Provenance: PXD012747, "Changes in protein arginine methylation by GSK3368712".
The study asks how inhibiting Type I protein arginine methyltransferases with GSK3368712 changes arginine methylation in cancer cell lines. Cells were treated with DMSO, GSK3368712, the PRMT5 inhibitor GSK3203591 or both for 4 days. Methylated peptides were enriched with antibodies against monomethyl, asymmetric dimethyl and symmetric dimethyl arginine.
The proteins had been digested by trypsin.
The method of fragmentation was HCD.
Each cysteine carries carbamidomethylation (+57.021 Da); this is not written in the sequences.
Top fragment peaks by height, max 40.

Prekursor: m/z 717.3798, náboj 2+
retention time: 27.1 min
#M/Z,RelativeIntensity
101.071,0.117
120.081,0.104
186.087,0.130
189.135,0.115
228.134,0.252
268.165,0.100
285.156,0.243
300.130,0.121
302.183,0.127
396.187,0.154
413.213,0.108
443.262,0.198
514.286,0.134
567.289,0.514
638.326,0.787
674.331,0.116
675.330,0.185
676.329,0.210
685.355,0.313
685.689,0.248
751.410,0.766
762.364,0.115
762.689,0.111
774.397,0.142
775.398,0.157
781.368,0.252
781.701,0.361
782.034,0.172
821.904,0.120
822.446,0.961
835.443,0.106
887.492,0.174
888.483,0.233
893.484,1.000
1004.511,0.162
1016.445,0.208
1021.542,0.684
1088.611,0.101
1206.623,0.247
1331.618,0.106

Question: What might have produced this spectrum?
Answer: LNGQQAALASQYR(me) 0.99

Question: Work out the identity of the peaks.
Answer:
  893.484 y8+
  822.446 y7+
  638.326 y5+
  751.410 y6+
  1021.542 y9+
  567.289 y4+
  228.134 b2+
  1206.623 y11+
  285.156 b3+
  1004.511 y9-NH3+
  396.187 b4-NH3+
  186.087 GQ internal
  300.130 NGQ internal
  101.071 Q immonium
  189.135 y1+
  413.213 b4+

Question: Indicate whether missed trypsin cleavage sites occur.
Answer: Count: 0.